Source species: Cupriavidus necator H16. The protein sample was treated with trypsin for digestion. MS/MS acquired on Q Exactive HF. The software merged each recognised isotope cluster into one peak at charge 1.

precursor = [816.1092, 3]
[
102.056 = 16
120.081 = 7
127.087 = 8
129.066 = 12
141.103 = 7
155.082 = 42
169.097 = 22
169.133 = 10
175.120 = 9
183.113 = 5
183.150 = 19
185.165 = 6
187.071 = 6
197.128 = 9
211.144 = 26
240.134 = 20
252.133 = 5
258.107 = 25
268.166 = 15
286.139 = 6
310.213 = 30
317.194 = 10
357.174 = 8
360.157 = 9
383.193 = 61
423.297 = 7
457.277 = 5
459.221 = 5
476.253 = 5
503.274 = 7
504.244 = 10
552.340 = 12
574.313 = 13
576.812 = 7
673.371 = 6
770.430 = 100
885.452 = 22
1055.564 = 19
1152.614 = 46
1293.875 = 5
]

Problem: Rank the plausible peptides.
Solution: AGEVFPIVIEPAAPGLDPVAWAAR, confident, 99%

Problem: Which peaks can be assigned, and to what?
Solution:
  102.056 immonium E
  120.081 immonium F
  127.087 PG-CO internal
  129.066 b2
  141.103 PA-CO internal
  155.082 PG internal
  169.097 PA internal
  169.133 PV-CO internal
  175.120 y1
  183.150 PI-CO internal
  187.071 GE internal
  197.128 PV internal
  211.144 PI internal
  240.134 PAA internal
  258.107 b3
  268.166 PGL internal
  286.139 GEV internal
  310.213 PIV internal
  317.194 y3
  357.174 b4
  383.193 PGLD internal
  423.297 PIVI internal
  457.277 VFPI internal
  476.253 a5
  503.274 y4
  504.244 b5
  552.340 PIVIE internal
  574.313 y5
  576.812 y11(2+)
  673.371 y6
  770.430 y7
  885.452 y8
  1055.564 b10
  1152.614 b11

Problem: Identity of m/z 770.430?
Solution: m/z 770.430 is due to y7, that is, the last 7 residues (PVAWAAR), charge 1+.

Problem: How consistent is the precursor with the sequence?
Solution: The calculated m/z equals 816.1092; accordingly, the error equals +0.1 ppm.

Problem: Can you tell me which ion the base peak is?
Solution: m/z 770.430 corresponds to y7, i.e. the last 7 residues (PVAWAAR), charge 1+.

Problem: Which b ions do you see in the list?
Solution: b2, b3, b4, b5, b10 and b11.